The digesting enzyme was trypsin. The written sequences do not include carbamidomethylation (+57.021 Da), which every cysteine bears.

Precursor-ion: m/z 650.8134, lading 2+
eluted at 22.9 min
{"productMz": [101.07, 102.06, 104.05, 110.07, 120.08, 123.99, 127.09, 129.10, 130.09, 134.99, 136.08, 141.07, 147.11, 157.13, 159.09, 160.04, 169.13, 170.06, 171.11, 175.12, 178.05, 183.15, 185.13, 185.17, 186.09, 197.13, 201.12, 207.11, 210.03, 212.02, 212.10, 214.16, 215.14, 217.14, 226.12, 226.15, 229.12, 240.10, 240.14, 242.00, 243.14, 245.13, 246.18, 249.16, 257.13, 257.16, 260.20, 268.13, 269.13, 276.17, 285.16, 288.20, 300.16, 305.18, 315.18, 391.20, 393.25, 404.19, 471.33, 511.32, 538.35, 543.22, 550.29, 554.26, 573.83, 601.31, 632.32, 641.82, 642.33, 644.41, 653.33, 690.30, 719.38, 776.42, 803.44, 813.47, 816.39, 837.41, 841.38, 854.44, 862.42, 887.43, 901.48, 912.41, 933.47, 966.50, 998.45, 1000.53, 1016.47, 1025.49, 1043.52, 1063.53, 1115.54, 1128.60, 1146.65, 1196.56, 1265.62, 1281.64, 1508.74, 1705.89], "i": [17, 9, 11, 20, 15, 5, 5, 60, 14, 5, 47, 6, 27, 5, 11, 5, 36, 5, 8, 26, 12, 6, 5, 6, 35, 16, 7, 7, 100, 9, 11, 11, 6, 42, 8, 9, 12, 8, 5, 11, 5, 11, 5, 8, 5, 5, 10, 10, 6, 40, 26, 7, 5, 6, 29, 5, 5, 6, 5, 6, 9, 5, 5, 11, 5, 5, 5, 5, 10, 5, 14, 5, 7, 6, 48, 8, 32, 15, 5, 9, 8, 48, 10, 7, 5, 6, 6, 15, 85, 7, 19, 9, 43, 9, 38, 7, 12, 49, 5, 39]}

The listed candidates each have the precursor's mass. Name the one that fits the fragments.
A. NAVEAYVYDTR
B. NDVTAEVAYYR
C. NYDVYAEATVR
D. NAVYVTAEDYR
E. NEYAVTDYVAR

NAVEAYVYDTR, listed as A.

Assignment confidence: 99%
Fragment ions: immonium E 102.06 | immonium Y 136.08 | y(1) 175.12 | b(2) 186.09 | a(3) 257.16 | b(3)-NH3 268.13 | y(2) 276.17 | b(3) 285.16 | internal AVE 300.16 | y(3) 391.20 | y(4) 554.26 | y(5) 653.33 | y(6) 816.39 | y(7) 887.43 | y(8)-H2O 998.45 | y(8) 1016.47 | y(9) 1115.54